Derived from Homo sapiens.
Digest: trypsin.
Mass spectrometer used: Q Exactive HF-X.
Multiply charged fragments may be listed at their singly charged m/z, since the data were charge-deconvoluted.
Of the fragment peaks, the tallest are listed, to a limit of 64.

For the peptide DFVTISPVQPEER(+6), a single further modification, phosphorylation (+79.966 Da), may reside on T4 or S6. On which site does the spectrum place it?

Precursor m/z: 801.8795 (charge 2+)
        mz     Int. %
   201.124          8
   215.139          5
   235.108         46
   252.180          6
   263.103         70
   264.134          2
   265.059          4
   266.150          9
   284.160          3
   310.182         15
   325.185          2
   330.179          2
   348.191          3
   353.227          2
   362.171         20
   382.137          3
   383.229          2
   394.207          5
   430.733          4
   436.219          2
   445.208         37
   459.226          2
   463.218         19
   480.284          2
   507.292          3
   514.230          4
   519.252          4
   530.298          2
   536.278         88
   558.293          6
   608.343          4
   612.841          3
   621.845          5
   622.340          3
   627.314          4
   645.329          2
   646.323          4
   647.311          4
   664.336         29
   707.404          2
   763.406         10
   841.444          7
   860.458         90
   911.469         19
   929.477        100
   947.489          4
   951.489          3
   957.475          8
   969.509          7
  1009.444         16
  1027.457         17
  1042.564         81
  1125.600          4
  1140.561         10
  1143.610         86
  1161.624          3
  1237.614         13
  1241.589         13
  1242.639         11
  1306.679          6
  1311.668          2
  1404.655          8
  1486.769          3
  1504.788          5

S6 fits b4 at 463.218, y8++ at 514.230 and y8 at 1027.457; the alternative, T4, fails to. Site assignment: S6 (DFVTIS(ph)PVQPEER(+6)).

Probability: 99%
Peak identities: y2 310.182; y4 536.278; y5 664.336; y6 763.406; y7 860.458; y7++ 430.733; y8 1027.457; y8++ 514.230; y10 1241.589; b2 263.103; b3 362.171; b4 463.218; y4-NH3 519.252; y5-H2O 646.323; y5-NH3 647.311; y8-H3PO4 929.477; y8-H2O 1009.444; y9-H3PO4 1042.564; y10-H3PO4 1143.610; y11-H3PO4++ 621.845; b4-H2O 445.208; b5-H2O 558.293; b6-H3PO4 645.329; b8-H3PO4 841.444; b9-H3PO4 969.509; a2 235.108; int VT 201.124; int TI 215.139; int S(ph)P 265.059; int PVQ 325.185; int FVT-H2O 330.179; int FVT 348.191; int TIS(ph) 382.137